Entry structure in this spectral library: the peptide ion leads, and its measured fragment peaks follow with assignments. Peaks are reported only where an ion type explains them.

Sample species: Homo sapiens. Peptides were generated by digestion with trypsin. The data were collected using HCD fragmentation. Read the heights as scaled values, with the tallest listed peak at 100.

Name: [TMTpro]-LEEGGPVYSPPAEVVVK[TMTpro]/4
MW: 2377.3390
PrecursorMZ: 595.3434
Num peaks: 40
136.076 31 imm Y
155.081 3 GP internal
157.097 7 SP-28 internal
169.097 7 PA internal
169.133 25 PV-28 internal
171.149 14 VV-28 internal
185.092 5 SP internal
195.113 6 PP internal
197.129 4 PV internal
199.144 7 VV internal
266.149 15 PPA internal
275.698 4 y2(2+)
298.139 13 PAE internal
305.216 7 whole tag
390.305 4 a1
395.192 47 PPAE internal
397.207 4 PAEV internal
418.299 17 b1
451.321 91 y1
494.259 21 PPAEV internal
547.342 25 b2
550.389 95 y2
571.859 20 y8(2+)
593.328 10 PPAEVV internal
649.458 26 y3
676.384 15 b3
733.406 16 b4
748.526 6 y4
762.435 5 a5
772.414 15 b5-18
790.427 100 b5
958.554 10 a7
986.548 28 b7
1045.663 6 y7
1121.616 4 a8
1149.605 10 b8
1208.657 3 a9
1218.635 8 b9-18
1219.628 10 b9-18+i
1236.642 16 b9
Reliability: high, 99%

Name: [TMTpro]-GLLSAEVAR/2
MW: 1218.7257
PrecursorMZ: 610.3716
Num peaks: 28
112.087 9 imm R-17
157.109 6 y1-18
158.092 22 y1-17
175.119 100 y1
229.130 19 y2-17
246.156 11 y2
288.119 11 SAE internal
305.215 11 whole tag
328.198 11 y3-17
345.225 57 y3
362.237 10 b1
387.188 6 SAEV internal
447.327 9 a2
474.265 6 y4
475.322 26 b2
545.302 11 y5
588.406 26 b3
632.335 17 y6
657.427 20 b4-18
675.438 28 b4
728.469 7 b5-18
745.419 21 y7
746.477 34 b5
847.523 11 a6
858.503 13 y8
875.518 81 b6
974.587 13 b7
1045.618 10 b8
Reliability: high, 99%

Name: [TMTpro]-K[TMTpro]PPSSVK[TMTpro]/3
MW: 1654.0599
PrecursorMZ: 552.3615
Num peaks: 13
305.216 32 whole tag
369.263 27 b1(2+)
411.257 4 y5(2+)
451.323 30 y1
459.784 16 y6(2+)
550.389 6 y2
637.423 9 y3
709.526 5 a1
724.454 11 y4
737.518 23 b1
821.506 21 y5
900.550 4 y6-18
918.559 100 y6
Reliability: high, 99%

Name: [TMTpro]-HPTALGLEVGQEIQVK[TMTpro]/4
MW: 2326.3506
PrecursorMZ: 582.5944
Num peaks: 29
110.071 10 imm H
186.087 16 GQ internal
242.150 10 IQ internal
258.108 7 QE internal
305.215 12 whole tag
311.686 10 b3-18(2+)
315.129 7 GQE internal
320.691 13 b3(2+)
347.204 14 b4-18(2+)
356.209 20 b4(2+)
412.752 17 b5(2+)
414.279 7 a1
441.262 76 b6(2+)
442.273 45 b1
451.320 100 y1
497.804 29 b7(2+)
550.388 44 y2
562.324 84 b8(2+)
611.859 11 b9(2+)
612.360 14 b9(2+)+i
640.372 11 b3
661.419 19 y3-17
678.447 25 y3
711.410 8 b4
791.531 5 y4
824.496 8 b5
881.516 9 b6
994.598 6 b7
1123.643 7 b8
Reliability: high, 99%